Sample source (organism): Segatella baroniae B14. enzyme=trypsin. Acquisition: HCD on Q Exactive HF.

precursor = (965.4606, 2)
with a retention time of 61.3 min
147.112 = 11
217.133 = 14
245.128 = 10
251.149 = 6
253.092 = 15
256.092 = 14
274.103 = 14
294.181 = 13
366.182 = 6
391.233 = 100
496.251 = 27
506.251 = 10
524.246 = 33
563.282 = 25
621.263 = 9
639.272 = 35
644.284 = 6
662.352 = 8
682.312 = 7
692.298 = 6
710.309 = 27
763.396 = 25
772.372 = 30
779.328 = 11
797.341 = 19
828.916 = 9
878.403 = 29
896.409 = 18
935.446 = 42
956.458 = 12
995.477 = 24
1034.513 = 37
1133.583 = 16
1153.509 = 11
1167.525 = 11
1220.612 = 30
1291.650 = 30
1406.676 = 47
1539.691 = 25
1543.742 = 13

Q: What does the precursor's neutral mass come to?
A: Result 1928.907 Da; calc: (m/z − 1.00728) × 2.

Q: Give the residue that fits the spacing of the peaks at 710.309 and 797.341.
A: Gap: 87.032 | Match: serine (S) | Residue mass: 87.032

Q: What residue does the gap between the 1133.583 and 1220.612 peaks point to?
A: gap=87.029; residue=serine (S); residue mass=87.032

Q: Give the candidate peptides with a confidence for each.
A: GTDLHDASVVGDTVGDPFK (99%)

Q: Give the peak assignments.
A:
| m/z | ion |
|---|---|
| 147.112 | y1 |
| 294.181 | y2 |
| 391.233 | y3 |
| 563.282 | y5 |
| 662.352 | y6 |
| 763.396 | y7 |
| 935.446 | y9 |
| 1034.513 | y10 |
| 1133.583 | y11 |
| 1220.612 | y12 |
| 1291.650 | y13 |
| 1406.676 | y14 |
| 1543.742 | y15 |
| 772.372 | y15 2+ |
| 828.916 | y16 2+ |
| 274.103 | b3 |
| 524.246 | b5 |
| 639.272 | b6 |
| 710.309 | b7 |
| 797.341 | b8 |
| 896.409 | b9 |
| 995.477 | b10 |
| 1167.525 | b12 |
| 1539.691 | b16 |
| 256.092 | b3-H2O |
| 621.263 | b6-H2O |
| 692.298 | b7-H2O |
| 779.328 | b8-H2O |
| 878.403 | b9-H2O |
| 496.251 | a5 |
| 682.312 | a7 |
| 956.458 | precursor-H2O 2+ |
| 217.133 | internal PF-CO |
| 245.128 | internal PF |
| 251.149 | internal LH |
| 253.092 | internal HD |